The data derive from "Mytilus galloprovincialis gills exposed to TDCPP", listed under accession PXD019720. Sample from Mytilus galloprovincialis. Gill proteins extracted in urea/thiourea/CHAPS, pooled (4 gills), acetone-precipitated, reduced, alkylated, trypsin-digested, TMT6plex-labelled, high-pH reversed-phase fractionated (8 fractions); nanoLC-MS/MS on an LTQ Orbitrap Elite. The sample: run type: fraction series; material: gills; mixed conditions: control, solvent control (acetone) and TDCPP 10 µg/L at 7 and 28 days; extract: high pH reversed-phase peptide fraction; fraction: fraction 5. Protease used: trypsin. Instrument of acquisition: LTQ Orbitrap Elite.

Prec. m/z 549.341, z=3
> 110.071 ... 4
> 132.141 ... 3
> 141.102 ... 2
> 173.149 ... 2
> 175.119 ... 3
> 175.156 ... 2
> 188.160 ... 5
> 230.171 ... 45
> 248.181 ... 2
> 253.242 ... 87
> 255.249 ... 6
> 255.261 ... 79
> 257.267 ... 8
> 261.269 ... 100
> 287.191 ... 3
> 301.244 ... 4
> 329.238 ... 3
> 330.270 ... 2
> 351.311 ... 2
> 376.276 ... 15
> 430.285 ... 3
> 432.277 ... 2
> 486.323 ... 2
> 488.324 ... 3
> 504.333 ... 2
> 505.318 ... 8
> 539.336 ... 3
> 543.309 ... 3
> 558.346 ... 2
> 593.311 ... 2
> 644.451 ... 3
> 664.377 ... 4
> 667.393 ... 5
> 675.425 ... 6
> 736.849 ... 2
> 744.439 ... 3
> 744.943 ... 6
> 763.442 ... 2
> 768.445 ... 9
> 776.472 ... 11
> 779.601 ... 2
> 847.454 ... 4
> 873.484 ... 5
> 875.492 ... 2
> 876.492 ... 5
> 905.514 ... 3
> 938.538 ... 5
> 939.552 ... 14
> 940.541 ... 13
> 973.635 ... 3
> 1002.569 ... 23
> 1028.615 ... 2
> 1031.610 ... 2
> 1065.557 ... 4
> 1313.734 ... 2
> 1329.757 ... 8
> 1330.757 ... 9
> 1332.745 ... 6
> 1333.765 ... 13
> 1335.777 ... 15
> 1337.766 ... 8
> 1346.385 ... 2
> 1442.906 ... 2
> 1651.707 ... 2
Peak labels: whole tag = 230.171, y7 = 1002.569, y1 = 376.276, y5 = 776.472, y2 = 505.318, y4 = 675.425, b1 = 287.191, y6 = 905.514, b2 = 644.451, b6 = 1028.615
Candidate: [TMT6plex]-GK[TMT6plex]PETGIEK[TMT6plex] [probable]
PTMs: a TMT 6/10/11-plex tag on the N-terminus, a TMT 6/10/11-plex tag on K2 and a TMT 6/10/11-plex tag on K9 | Molecular formula: C65[13C]12H131N14[15N]3O21 | Monoisotopic mass: 1645.0019 Da | Intensity explained: 20% | Backbone bonds with an ion: 8 of 8 | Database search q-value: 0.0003 | From protein: Uncharacterized protein (MGAL_10B059456, A0A8B6EXX5) | Location: 1327-1335 | Taxon: Mytilus galloprovincialis | Precursor neutral mass: 1645.001 Da | Order not shown by the fragments: none